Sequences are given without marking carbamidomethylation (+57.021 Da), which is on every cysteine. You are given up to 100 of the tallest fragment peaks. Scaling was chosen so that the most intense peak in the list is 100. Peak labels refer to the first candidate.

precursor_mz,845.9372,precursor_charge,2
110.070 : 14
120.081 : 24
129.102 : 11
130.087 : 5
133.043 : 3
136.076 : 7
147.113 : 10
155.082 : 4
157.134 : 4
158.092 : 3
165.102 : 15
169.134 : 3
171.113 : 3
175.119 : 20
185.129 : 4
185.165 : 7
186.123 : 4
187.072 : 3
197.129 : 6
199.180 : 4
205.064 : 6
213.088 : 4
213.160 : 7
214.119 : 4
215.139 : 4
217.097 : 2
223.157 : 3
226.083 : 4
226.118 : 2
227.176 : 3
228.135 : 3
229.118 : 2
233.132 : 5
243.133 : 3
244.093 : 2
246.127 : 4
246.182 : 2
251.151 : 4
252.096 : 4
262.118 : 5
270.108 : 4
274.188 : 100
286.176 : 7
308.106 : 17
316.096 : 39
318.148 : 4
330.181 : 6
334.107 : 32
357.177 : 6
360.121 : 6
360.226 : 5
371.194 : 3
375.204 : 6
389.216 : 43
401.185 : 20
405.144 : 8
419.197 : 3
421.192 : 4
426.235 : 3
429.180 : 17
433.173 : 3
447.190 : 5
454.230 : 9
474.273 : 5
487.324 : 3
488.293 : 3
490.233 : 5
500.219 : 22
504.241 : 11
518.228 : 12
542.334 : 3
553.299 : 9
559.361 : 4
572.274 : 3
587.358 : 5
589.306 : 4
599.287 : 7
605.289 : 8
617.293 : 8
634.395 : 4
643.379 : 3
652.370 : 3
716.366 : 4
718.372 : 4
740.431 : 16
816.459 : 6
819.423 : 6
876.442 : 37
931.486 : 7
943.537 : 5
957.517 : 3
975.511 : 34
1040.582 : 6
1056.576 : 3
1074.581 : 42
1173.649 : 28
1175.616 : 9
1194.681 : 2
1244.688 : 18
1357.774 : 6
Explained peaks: y1 175.119; y2 274.188; y3 389.216; y4 504.241; y5 605.289; y6 718.372; y7 819.423; y8 876.442; y9 975.511; y10 1074.581; y11 1173.649; y12 1244.688; y13 1357.774; b2 187.072; b3 334.107; b4 447.190; b5 518.228; b6 617.293; b7 716.366; y1-NH3 158.092; y10-H2O 1056.576; b3-CH4SO 270.108; b3-H2O 316.096; b4-H2O 429.180; b5-CH4SO 454.230; b5-H2O 500.219; b6-CH4SO 553.299; b6-H2O 599.287; b7-CH4SO 652.370; a4 419.197; a5 490.233; a6 589.306; internal IA-CO 157.134; internal AV 171.113; internal IA 185.129; internal TI-H2O 197.129; internal GM(ox) 205.064; internal TI 215.139; internal GM(ox)I 318.148
Suggested sequence: EGM(ox)IAVVVGTITN(deam)DVR (very strong)
Theoretical neutral mass: 1689.8607 Da
Precursor mass error: -0.5 ppm
Intensity explained: 62%
Cleavages seen: 14 of 15
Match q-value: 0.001
Observed mass: 1689.860 Da

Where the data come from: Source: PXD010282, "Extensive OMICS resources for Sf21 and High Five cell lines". Species listed for the study: Spodoptera frugiperda and Trichoplusia ni. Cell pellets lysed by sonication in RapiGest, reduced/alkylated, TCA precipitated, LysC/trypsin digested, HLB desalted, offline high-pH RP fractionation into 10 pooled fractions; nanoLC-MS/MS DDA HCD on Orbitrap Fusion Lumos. Conditions of this sample: strain: Sf21; material: cells; extract: tryptic peptides, high pH reversed-phase prefractionated; method: MaxQuant Andromeda peak list, HCD FTMS. The digesting enzyme was trypsin. Note that fragments of known charge are reported as if singly charged.